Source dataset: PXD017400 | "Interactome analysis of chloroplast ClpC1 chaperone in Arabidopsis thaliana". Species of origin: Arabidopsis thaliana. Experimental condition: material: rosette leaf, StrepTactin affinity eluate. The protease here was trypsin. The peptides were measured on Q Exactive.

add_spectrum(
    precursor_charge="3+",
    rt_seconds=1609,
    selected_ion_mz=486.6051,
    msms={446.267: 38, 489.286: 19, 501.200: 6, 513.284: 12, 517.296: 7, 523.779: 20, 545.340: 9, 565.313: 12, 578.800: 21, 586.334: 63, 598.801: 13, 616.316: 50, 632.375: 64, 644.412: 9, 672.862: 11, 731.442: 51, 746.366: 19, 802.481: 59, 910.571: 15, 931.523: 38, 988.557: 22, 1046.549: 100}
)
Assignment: IIGQDEAVK(cm)AISR
ID confidence: likely
Observed mass: 1456.793 Da
Annotation:
- 523.779: y9^2
- 578.800: y10-H2O^2
- 616.316: y11^2
- 632.375: y5
- 672.862: y12^2
- 731.442: y6
- 802.481: y7
- 931.523: y8
- 1046.549: y9